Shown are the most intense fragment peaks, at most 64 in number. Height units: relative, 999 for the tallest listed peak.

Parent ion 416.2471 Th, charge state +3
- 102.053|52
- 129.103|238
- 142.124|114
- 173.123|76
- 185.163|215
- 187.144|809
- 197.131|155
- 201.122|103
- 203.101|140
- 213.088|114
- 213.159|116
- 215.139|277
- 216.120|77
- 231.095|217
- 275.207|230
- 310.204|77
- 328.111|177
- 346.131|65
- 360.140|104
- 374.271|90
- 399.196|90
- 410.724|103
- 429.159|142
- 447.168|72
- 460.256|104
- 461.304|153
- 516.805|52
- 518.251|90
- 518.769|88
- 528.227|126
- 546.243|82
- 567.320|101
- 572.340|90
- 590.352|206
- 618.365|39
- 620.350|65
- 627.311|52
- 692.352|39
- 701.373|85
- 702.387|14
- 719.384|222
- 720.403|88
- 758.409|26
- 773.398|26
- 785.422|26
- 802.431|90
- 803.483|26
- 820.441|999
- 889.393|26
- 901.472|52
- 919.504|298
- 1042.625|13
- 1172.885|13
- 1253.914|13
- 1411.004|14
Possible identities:
#1 LTLVTEESVKK (prob. 0.99)
Mods: none | Calculated monoisotopic mass: 1245.7180 Da | Matched intensity: 75% | Protein match: Ectonucleotide pyrophosphatase/phosphodiesterase family member 3 (ENPP3, G1T7E8) | Protein positions: 72-82 | Taxon: Oryctolagus cuniculus | Precursor neutral mass: 1245.719 Da | Order not shown by the fragments: none
Explained peaks: y1-H2O = 129.103, internal-LV-CO = 185.163, a2 = 187.144, b2-H2O = 197.131, internal-VT = 201.122, internal-TE-CO = 203.101, internal-TE-H2O = 213.088, internal-LV = 213.159, b2 = 215.139, internal-TE = 231.095, y2 = 275.207, internal-TEE = 360.140, y3 = 374.271, y7^2 = 410.724, internal-TEES = 447.168, y8^2 = 460.256, y4 = 461.304, y9^2 = 516.805, y10^2 = 567.320, y5-H2O = 572.340, y5 = 590.352, y6-H2O = 701.373, y6 = 719.384, y7-H2O = 802.431, y7 = 820.441, y8 = 919.504

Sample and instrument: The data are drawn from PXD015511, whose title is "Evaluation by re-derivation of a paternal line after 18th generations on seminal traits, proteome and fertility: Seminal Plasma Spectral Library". The sample derives from Oryctolagus cuniculus. Sample conditions: strain: paternal line R; material: seminal plasma; extract: 1D SDS-PAGE gel slices, in-gel trypsin digest. Proteolysis: trypsin. The mass spectrometer was TripleTOF 5600.